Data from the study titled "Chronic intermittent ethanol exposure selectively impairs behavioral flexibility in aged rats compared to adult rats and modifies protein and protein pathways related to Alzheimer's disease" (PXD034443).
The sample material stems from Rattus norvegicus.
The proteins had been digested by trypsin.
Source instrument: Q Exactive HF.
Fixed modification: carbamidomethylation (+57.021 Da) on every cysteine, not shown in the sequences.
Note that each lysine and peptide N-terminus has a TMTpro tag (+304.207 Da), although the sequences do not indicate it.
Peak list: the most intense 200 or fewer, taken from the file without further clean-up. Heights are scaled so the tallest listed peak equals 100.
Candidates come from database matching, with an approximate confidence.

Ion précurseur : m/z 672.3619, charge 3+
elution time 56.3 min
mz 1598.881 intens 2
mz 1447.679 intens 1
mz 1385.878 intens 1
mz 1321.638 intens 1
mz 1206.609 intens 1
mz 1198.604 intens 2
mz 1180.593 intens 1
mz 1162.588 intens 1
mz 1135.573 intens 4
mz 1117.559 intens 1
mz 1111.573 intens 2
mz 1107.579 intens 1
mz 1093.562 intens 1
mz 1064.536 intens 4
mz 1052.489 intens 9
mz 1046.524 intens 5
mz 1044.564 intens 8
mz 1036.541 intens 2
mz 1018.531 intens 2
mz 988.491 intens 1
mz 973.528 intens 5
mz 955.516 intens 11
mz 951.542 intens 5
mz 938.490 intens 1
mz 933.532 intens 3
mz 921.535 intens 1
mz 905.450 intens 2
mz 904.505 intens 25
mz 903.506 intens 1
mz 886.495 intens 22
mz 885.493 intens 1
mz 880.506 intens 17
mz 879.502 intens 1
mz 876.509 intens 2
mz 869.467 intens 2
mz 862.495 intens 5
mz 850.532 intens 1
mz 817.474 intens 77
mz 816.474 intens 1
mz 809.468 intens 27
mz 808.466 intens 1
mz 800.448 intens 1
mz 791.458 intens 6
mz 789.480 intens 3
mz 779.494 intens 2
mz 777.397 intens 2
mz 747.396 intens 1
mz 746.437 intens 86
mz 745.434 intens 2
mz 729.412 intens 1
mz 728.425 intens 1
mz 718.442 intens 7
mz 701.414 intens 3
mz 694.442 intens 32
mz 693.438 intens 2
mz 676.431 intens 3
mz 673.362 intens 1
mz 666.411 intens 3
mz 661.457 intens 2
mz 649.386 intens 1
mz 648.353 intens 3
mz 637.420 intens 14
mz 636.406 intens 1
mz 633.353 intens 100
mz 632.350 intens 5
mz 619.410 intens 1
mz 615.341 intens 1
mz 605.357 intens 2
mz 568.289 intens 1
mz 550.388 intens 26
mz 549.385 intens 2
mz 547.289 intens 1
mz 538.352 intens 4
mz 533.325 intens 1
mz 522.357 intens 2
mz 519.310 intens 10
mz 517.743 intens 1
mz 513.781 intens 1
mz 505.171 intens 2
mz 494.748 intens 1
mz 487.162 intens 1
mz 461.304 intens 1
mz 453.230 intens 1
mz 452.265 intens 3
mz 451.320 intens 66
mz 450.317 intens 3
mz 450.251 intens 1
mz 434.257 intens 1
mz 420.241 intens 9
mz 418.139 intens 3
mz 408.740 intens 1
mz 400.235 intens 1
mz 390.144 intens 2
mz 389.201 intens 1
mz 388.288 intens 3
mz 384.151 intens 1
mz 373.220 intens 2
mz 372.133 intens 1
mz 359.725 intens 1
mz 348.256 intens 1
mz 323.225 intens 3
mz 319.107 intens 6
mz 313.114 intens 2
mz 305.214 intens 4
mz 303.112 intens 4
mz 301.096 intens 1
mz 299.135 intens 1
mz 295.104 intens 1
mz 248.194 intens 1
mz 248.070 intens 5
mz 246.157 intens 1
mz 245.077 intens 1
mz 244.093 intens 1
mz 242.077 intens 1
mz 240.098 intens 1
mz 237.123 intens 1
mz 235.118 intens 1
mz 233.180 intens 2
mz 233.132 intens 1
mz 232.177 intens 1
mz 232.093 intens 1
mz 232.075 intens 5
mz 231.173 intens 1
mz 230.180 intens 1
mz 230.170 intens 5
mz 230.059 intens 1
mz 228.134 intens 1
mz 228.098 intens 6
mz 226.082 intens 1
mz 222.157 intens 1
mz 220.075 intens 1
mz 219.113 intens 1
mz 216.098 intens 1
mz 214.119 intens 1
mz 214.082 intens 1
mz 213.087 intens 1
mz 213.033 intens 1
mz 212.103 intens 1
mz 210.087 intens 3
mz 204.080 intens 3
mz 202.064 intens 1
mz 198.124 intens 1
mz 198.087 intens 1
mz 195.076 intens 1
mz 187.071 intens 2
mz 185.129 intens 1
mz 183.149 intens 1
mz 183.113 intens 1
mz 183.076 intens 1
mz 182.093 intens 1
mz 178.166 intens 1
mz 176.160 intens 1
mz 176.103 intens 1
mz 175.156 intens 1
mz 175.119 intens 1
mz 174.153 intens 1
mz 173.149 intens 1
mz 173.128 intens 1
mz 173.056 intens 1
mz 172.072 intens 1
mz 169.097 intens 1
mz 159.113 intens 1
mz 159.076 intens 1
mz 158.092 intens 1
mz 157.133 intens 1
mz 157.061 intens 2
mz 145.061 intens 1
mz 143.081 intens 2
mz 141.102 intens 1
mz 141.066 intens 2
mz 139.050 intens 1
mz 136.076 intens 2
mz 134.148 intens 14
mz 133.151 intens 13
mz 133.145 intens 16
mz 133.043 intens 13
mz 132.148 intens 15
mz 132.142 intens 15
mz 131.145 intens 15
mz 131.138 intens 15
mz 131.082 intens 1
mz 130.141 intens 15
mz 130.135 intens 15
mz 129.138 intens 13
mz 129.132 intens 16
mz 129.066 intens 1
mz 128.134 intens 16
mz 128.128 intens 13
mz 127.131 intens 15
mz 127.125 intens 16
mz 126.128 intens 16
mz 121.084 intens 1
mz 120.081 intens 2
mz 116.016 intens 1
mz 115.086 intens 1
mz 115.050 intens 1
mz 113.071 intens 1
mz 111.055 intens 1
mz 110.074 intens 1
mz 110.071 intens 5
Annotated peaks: y1 at 451.320, y2 at 550.388, y3 at 637.420, y4 at 694.442, y5 at 809.468, y6 at 880.506, y7 at 951.542, y8 at 1111.573, y9 at 1198.604, b1 at 420.241, b2 at 519.310, b3 at 633.353, b4 at 746.437, b5 at 817.474, b6 at 904.505, b7 at 1064.536, b8 at 1135.573, b9 at 1206.609, b10 at 1321.638, y3-H2O at 619.410, y4-H2O at 676.431, y5-H2O at 791.458, y6-H2O at 862.495, y7-H2O at 933.532, y8-H2O at 1093.562, y8-H2O++ at 547.289, y9-H2O at 1180.593, b3-H2O at 615.341, b4-H2O at 728.425, b4-NH3 at 729.412, b5-NH3 at 800.448, b6-H2O at 886.495, b7-H2O at 1046.524, b8-H2O at 1117.559, b12-H2O at 1447.679, a3 at 605.357, a4 at 718.442, a5 at 789.480, a6 at 876.509, a7 at 1036.541, a8 at 1107.579, internal-AA-CO at 115.086, internal-AS-CO at 131.082, internal-AS-H2O at 141.066, internal-AA at 143.081, internal-GS at 145.061, internal-LA-CO at 157.133, internal-AS at 159.076, internal-DG at 173.056, internal-LA at 185.129, internal-AD at 187.071, internal-CA-CO at 204.080, internal-VN at 214.119, internal-SC-CO at 220.075, internal-NL at 228.134, internal-SC-H2O at 230.059, internal-CA at 232.075, internal-ADG at 244.093, internal-SC at 248.070, internal-ASC-H2O at 301.096, internal-CAA at 303.112, internal-ASC at 319.107, internal-ASCA at 390.144, internal-CAAD at 418.139, immonium C(cam) at 133.043, cleaved tag at 305.214, reporter ion at 126.128, reporter ion at 127.125, reporter ion at 127.131, reporter ion at 128.128, reporter ion at 128.134, reporter ion at 129.132, reporter ion at 129.138, reporter ion at 130.135, reporter ion at 130.141, reporter ion at 131.138, reporter ion at 131.145, reporter ion at 132.142, reporter ion at 132.148, reporter ion at 133.145, reporter ion at 133.151, reporter ion at 134.148
Peptide call: DVNLASCAADGSVK
Assignment confidence: 0.99
Other possibilities: none
PTMs: only the fixed ones | Precursor error: -0.6 ppm | Explained intensity: 83% | Bonds covered: 13 of 13 | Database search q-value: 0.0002 | Protein: U4/U6 small nuclear ribonucleoprotein Prp4 (Prpf4, D4A7J8) | Position in protein: 292-305 | Protein's organism: Rattus norvegicus | Measured neutral mass: 2014.064 Da | Residues the ladder does not order: none